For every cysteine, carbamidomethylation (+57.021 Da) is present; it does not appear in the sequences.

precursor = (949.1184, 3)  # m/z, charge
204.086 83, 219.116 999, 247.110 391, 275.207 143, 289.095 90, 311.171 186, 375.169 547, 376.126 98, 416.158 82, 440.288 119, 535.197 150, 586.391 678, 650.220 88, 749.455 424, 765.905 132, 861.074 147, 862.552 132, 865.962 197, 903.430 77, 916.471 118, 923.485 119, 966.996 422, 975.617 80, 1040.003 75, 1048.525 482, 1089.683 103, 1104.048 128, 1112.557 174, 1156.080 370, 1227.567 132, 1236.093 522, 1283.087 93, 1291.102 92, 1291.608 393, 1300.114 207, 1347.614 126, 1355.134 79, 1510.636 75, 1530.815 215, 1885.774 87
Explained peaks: {"219.116": "a2", "247.110": "b2", "275.207": "y2", "289.095": "internal-QC", "311.171": "b3-CH4SO", "375.169": "b3", "376.126": "internal-QCS", "440.288": "internal-PTLK", "535.197": "b4", "586.391": "y5", "749.455": "y6", "765.905": "y13++", "862.552": "y7", "865.962": "y15++", "923.485": "y16++", "966.996": "y17++", "975.617": "y8", "1040.003": "y18-NH3++", "1048.525": "y18++", "1089.683": "y9", "1104.048": "y19-NH3++", "1112.557": "y19++", "1156.080": "y20++", "1227.567": "y21-NH3++", "1236.093": "y21++", "1291.102": "y22-H2O++", "1291.608": "y22-NH3++", "1300.114": "y22++", "1530.815": "y13"}
Suggested sequence: M(ox)VQCSQYSDSISCGHNIIYPTLKK - 0.99
Modified residues: oxidation on M1; Calculated monoisotopic mass: 2844.3245 Da; Mass error: +3.1 ppm; Explained intensity: 88%; Protein's organism: Nasonia vitripennis; Observed mass: 2844.333 Da; Stretches of unproven order: M1-V2, S10-I11, S12-H15, P20-L22

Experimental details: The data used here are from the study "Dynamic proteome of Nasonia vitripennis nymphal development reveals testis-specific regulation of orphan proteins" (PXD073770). Sample organism: Nasonia vitripennis. Proteolytic enzyme: trypsin. Spectra from Q Exactive HF.